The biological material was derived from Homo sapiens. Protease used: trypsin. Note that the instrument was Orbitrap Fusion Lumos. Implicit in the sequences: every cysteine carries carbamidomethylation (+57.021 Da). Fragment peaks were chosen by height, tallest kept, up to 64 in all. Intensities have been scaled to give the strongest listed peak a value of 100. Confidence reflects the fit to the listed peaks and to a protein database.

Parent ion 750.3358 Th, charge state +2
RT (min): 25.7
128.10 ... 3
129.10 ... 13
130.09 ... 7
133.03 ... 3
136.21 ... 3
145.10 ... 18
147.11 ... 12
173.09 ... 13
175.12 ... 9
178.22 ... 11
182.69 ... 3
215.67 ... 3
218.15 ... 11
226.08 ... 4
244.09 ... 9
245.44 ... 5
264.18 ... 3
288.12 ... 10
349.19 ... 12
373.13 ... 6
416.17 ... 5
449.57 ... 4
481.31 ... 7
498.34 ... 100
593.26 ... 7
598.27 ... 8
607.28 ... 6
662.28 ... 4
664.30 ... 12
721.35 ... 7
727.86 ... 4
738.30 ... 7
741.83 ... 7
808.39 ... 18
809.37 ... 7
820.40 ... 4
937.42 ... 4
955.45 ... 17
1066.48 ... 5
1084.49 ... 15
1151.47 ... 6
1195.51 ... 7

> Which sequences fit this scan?
1. TADQEFSKEDMAK (high)

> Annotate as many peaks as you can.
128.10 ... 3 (unassigned)
129.10 ... 13 (y1-H2O)
130.09 ... 7 (y1-NH3)
133.03 ... 3 (unassigned)
136.21 ... 3 (unassigned)
145.10 ... 18 (a2)
147.11 ... 12 (y1)
173.09 ... 13 (b2)
175.12 ... 9 (unassigned)
178.22 ... 11 (unassigned)
182.69 ... 3 (unassigned)
215.67 ... 3 (unassigned)
218.15 ... 11 (y2)
226.08 ... 4 (unassigned)
244.09 ... 9 (internal DQ)
245.44 ... 5 (unassigned)
264.18 ... 3 (unassigned)
288.12 ... 10 (b3)
349.19 ... 12 (y3)
373.13 ... 6 (unassigned)
416.17 ... 5 (b4)
449.57 ... 4 (unassigned)
481.31 ... 7 (unassigned)
498.34 ... 100 (unassigned)
593.26 ... 7 (y5)
598.27 ... 8 (y10-NH3^2)
607.28 ... 6 (unassigned)
662.28 ... 4 (unassigned)
664.30 ... 12 (y11^2)
721.35 ... 7 (y6)
727.86 ... 4 (unassigned)
738.30 ... 7 (unassigned)
741.83 ... 7 (p-NH3^2)
808.39 ... 18 (y7)
809.37 ... 7 (unassigned)
820.40 ... 4 (unassigned)
937.42 ... 4 (unassigned)
955.45 ... 17 (y8)
1066.48 ... 5 (y9-H2O)
1084.49 ... 15 (y9)
1151.47 ... 6 (b10)
1195.51 ... 7 (y10-NH3)

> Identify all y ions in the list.
y1, y2, y3, y5, y6, y7, y8, y9 and y11.

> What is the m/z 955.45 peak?
It is y8 at m/z 955.45: the last 8 residues (FSKEDMAK), charge 1+.